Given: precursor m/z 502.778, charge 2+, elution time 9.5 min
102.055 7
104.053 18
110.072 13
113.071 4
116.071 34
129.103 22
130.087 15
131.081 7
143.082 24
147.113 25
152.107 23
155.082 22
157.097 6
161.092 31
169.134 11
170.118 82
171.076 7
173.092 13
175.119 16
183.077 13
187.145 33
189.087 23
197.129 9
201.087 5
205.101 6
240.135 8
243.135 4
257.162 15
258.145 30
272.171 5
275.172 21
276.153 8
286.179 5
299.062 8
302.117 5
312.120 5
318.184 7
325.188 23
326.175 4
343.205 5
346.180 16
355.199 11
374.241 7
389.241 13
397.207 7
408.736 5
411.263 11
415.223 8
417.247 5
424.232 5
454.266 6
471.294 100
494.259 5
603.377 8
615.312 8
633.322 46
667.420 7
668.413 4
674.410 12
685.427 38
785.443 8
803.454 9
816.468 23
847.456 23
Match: STMK[+86.0368]PVQK
Estimated probability: 90%
Modifications: hydroxyisobutyrylation on K4
Calculated mass: 1003.5372 Da
Intensity explained: 43%
Backbone bonds with an ion: 6 of 7
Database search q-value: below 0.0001
From protein: Endoplasmic reticulum chaperone BiP (Hspa5, P20029)
Location: 338-345
Measured neutral mass: 1003.541 Da
Peaks accounted for:
471.294  y4
685.427  y5
161.092  a2
258.145  y2-NH3
147.113  y1
816.468  y6
189.087  b2
325.188  int. PVQ
129.103  y1-H2O
275.172  y2
104.053  imm(M)
257.162  y2-H2O
130.087  y1-NH3
411.263  int. K[+86.0368]PV
374.241  y3
171.076  b2-H2O
454.266  y4-NH3
494.259  precursor-NH3^2
408.736  y6^2
302.117  b3-H2O

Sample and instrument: Sample: Mus musculus. The study examines how lactate accumulating during the ischemia stage of ischemic stroke affects brain injury through protein lysine lactylation. Label-free proteome and lactylproteome profiling compared mouse ischemic cortex from sham mice, mice after 6 h ischemia, and mice after 1.5 h ischemia plus 24 h reperfusion, with three replicates per group. Protease used: trypsin. Instrument: Q Exactive Plus (fragmentation by HCD).